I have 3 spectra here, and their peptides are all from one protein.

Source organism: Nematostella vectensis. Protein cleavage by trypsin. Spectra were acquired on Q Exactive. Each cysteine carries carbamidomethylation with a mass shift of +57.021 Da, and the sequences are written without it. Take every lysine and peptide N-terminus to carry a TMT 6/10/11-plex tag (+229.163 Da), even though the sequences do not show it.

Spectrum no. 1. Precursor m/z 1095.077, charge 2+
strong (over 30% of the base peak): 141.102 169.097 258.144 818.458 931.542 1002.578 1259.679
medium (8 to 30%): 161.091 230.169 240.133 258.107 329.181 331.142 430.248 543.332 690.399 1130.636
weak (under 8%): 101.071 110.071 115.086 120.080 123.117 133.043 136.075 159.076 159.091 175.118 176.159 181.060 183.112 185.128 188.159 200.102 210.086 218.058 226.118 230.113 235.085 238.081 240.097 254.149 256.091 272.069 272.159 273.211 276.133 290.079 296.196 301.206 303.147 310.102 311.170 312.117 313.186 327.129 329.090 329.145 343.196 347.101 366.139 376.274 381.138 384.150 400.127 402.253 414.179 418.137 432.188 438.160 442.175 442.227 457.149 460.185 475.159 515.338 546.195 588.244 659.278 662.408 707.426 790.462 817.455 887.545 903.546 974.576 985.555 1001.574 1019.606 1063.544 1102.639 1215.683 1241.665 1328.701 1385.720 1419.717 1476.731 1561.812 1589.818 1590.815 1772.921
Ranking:
- AEIFQLAQECGLLSAAPAA (confidence 99%)
Marked peaks:
y2 161.09
y3 258.14
y4 329.18
b1 301.21
b2 430.25
b3 543.33
b4 690.40
b5 818.46
b6 931.54
b7 1002.58
b8 1130.64
b9 1259.68
b10 1419.72
b11 1476.73
b12 1589.82
y3-H2O 240.13
y4-H2O 311.17
b7-NH3 985.56
b9-H2O 1241.67
a1 273.21
a2 402.25
a3 515.34
a4 662.41
a5 790.46
a6 903.55
a8 1102.64
a12 1561.81
internal AP-CO 141.10
internal SA 159.08
internal AP 169.10
internal LA 185.13
internal AQ 200.10
internal CG 218.06
internal SAA 230.11
internal QE-H2O 240.10
internal LSA-H2O 254.15
internal QE 258.11
internal EC-H2O 272.07
internal LSA 272.16
internal FQ 276.13
internal EC 290.08
internal QLA 313.19
internal ECG-H2O 329.09
internal AQE 329.15
internal CGL 331.14
internal LSAA 343.20
internal ECG 347.10
internal QEC-H2O 400.13
internal QEC 418.14
internal LAQE 442.23
internal ECGL 460.19
internal QECG 475.16
imm Q 101.07
imm F 120.08
imm C(cam) 133.04
cleaved tag 230.17

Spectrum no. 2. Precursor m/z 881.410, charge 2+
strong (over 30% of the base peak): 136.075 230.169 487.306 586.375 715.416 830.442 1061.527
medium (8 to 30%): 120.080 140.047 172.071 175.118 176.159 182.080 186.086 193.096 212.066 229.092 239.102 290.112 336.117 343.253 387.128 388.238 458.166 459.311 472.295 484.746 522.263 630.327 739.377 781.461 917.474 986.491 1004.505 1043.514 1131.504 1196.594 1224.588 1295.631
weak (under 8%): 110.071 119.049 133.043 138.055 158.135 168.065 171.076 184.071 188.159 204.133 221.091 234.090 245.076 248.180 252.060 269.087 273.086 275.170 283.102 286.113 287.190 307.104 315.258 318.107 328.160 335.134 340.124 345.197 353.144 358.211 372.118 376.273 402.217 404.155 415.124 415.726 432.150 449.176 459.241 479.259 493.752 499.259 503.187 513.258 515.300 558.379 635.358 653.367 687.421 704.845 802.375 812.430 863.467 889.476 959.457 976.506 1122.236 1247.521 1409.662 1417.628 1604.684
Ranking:
- GTVVEDSSGYANNGY (confidence 99%)
Marked peaks:
y1 182.08
y2 239.10
y3 353.14
b1 287.19
b2 388.24
b3 487.31
b4 586.38
b5 715.42
b6 830.44
b7 917.47
b8 1004.51
b9 1061.53
b10 1224.59
b11 1295.63
b12 1409.66
y2-H2O 221.09
y3-H2O 335.13
y3-NH3 336.12
y4-H2O 449.18
b6-H2O 812.43
b8-H2O 986.49
b9-H2O 1043.51
a3 459.31
a4 558.38
a5 687.42
a7 889.48
a8 976.51
a10 1196.59
internal NG 172.07
internal AN 186.09
internal NN 229.09
internal ED 245.08
internal NNG 286.11
imm Y 136.08
cleaved tag 230.17

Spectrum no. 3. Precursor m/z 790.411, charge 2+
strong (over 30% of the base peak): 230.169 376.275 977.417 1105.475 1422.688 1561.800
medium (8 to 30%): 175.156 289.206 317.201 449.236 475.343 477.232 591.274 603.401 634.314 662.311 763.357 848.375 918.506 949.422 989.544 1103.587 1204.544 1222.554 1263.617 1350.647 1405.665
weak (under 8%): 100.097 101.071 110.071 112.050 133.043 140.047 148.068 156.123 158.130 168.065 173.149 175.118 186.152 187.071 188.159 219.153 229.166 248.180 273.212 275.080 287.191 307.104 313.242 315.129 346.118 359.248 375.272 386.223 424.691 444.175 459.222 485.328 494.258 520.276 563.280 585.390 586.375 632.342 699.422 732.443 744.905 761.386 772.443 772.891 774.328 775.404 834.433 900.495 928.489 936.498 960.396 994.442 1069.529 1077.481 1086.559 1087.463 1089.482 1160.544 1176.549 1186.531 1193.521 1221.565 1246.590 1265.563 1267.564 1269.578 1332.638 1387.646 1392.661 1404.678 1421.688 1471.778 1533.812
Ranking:
- SCNAEGEQVK (confidence 99%)
Marked peaks:
y1 376.28
y2 475.34
y3 603.40
y4 732.44
y6 918.51
y7 989.54
y8 1103.59
y9 1263.62
b1 317.20
b2 477.23
b3 591.27
b4 662.31
b6 848.38
b7 977.42
b8 1105.48
b9 1204.54
y1-NH3 359.25
y3-H2O 585.39
y3-NH3 586.38
y5-NH3 772.44
y6-H2O 900.50
y8-NH3 1086.56
y9-NH3 1246.59
b2-H2O 459.22
b5-NH3 774.33
b7-NH3 960.40
b8-H2O 1087.46
b9-H2O 1186.53
a1 289.21
a2 449.24
a3 563.28
a4 634.31
a7 949.42
a8 1077.48
a9 1176.55
internal EG 187.07
internal CN 275.08
internal NAE 315.13
internal CNA 346.12
internal EGEQ 444.18
imm Q 101.07
imm C(cam) 133.04
cleaved tag 230.17

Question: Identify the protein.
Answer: LamG-like jellyroll fold domain-containing protein (NEMVEDRAFT_v1g243708, A7S999).

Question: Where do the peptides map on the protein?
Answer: GTVVEDSSGYANNGY (49-63), SCNAEGEQVK (157-166), AEIFQLAQECGLLSAAPAA (238-256).

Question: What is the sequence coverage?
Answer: Residues covered: 44; residues in the protein: 312; coverage: 14%.